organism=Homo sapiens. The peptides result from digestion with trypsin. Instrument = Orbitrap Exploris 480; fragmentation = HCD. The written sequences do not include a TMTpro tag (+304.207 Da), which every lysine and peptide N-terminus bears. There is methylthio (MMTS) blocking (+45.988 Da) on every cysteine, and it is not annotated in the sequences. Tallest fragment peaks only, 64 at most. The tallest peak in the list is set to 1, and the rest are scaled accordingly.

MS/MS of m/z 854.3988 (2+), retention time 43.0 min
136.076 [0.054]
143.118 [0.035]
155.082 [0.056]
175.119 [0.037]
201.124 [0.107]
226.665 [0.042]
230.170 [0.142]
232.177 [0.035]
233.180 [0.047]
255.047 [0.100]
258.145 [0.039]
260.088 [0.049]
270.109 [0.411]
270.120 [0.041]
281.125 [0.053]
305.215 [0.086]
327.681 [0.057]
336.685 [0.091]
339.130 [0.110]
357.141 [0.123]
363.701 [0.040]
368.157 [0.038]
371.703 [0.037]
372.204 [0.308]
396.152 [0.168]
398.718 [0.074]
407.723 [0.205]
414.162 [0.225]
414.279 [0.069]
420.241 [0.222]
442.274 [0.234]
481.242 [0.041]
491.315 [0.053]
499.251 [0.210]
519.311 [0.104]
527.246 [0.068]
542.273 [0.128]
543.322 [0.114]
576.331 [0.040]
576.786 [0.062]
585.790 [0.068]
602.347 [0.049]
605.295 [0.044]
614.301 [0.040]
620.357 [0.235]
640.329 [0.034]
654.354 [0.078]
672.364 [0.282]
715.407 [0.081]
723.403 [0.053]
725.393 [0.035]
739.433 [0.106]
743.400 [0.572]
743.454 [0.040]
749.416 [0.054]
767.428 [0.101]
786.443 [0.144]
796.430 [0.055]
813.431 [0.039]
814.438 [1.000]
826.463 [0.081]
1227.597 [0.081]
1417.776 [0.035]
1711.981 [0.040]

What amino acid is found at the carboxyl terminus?
C (cysteine).

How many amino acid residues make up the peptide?
14 residues long.

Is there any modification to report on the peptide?
No, none to report.

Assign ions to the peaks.
255.047  y2 +SC
442.274  b1 +H
543.322  b2 +T
672.364  b3 +E
743.400  b4 +A
814.438  b5 +A
542.273  b8++ +PGD
585.790  b9++ +S
1227.597  b10 +G
614.301  b10++
654.354  b3-H2O
725.393  b4-H2O
796.430  b5-H2O
576.786  b9-H2O++
605.295  b10-H2O++
414.279  a1
715.407  a4
786.443  a5
258.145  internal SGL
260.088  internal GDS
270.109  internal PGD
357.141  internal PGDS
414.162  internal PGDSG
527.246  internal PGDSGL
305.215  tag ion

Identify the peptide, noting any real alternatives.
HTEAAPGDSGLISC [0.99]